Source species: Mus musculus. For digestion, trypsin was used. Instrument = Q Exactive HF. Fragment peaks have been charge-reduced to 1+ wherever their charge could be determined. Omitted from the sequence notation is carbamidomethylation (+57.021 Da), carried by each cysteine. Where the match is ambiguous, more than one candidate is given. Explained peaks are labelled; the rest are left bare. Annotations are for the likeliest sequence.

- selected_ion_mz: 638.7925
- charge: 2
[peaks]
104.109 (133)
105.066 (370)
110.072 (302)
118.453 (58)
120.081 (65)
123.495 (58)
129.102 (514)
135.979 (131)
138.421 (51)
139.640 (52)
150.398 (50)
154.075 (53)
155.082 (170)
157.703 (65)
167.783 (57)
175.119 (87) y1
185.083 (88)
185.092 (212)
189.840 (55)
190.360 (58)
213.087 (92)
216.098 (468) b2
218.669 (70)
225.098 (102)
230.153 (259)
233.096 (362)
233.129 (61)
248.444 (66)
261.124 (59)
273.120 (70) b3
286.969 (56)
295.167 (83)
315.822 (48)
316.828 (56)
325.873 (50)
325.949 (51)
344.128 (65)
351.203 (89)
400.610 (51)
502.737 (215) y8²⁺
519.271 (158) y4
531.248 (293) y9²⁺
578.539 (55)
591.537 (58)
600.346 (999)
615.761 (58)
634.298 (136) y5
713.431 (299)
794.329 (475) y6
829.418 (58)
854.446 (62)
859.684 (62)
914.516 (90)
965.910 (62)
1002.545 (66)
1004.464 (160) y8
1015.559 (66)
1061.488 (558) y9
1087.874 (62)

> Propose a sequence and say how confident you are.
SQGPLCDALCR (prob. 99%)

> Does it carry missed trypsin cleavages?
The peptide contains none.

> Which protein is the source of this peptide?
Proto-oncogene tyrosine-protein kinase receptor Ret (Ret, P35546), residues 627 to 637.

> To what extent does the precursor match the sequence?
The calculated m/z comes out at 638.7923, for an error of +0.4 ppm.

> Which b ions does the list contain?
b2 and b3.